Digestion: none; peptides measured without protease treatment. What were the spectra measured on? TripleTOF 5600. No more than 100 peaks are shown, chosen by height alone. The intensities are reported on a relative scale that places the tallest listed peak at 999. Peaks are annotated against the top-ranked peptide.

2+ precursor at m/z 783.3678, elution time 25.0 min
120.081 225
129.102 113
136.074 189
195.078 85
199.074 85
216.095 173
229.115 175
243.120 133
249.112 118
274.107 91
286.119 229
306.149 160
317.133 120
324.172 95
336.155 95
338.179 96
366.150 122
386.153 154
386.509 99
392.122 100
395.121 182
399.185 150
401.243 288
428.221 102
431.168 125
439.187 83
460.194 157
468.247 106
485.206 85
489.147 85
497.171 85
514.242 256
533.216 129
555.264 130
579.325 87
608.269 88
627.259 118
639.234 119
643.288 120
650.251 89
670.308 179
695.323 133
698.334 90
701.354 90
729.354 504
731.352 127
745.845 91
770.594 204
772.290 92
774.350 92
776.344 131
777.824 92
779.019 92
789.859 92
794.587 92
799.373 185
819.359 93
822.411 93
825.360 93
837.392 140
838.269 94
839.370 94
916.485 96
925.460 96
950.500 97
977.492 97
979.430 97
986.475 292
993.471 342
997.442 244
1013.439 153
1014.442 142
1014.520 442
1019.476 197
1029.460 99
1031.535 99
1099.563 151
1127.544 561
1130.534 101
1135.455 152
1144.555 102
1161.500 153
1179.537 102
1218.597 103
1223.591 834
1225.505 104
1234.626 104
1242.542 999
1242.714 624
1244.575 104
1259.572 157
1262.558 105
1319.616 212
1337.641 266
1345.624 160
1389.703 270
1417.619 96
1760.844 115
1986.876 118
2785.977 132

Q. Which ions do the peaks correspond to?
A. 439.187 y4; 837.392 y8; 993.471 y9 +R; 1223.591 y11 +TE; 1337.641 y12 +N; 229.115 b2 +DI; 729.354 b6; 1127.544 b10; 1242.542 b11 +D; 695.323 b12 2+ +F; 745.845 b13 2+ +T; 306.149 y3-H2O; 819.359 y8-H2O; 1319.616 y12-H2O; 997.442 b9-NH3; 555.264 b10-H2O 2+; 1225.505 b11-NH3; 701.354 a6; 1099.563 a10; 774.350 parent-H2O 2+; 286.119 internal PGM; 120.081 imm F

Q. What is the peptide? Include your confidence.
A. DINTERPGMLDFTG (high, 99%)

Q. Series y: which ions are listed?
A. y4, y8, y9, y11 and y12.

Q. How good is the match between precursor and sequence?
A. We calculate m/z 783.3669, so the error is +1.2 ppm.

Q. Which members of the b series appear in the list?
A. b2, b6, b10, b11, b12 and b13.

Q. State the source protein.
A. Acyl-CoA-binding protein (DBI, P07108), residues 39 to 52.